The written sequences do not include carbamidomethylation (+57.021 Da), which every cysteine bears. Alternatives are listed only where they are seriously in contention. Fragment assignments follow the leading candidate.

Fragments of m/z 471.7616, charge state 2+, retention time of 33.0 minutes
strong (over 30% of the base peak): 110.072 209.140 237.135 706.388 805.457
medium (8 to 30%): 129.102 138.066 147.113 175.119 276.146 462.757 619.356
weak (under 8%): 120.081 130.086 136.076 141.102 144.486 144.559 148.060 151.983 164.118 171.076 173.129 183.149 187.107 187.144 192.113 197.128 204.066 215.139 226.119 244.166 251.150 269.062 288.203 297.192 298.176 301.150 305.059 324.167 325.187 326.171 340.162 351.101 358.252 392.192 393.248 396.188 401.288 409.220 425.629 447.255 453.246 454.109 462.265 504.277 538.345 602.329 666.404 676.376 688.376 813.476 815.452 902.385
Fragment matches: 706.388 = y6 | 209.140 = a2 | 110.072 = imm(H) | 237.135 = b2 | 805.457 = y7 | 619.356 = y5 | 175.119 = y1 | 462.757 = parent-H2O²⁺ | 120.081 = imm(F) | 688.376 = y6-H2O | 324.167 = b3 | 409.220 = y3 | 602.329 = y5-NH3 | 187.107 = internal VS | 392.192 = y3-NH3 | 298.176 = internal SPI
Proposed peptide: HVSPIFSR
Assignment confidence: very high
Other possibilities: -
Formula: C43H67N13O11
Calculated monoisotopic mass: 941.5083 Da
Precursor error: +0.4 ppm
Bonds covered: 5 of 7
Protein's organism: Phaffia rhodozyma
Precursor neutral mass: 941.509 Da
Residues the ladder does not order: P4-I5, F6-S7

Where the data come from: The biological source of the sample is Phaffia rhodozyma. Experimental condition: strain: CBS 6938; genotype: wild type; material: cells; time: 12 h culture; extract: K-ε-GG ubiquitin remnant peptide enrichment. Digest: trypsin. Acquisition: HCD on Q Exactive HF-X.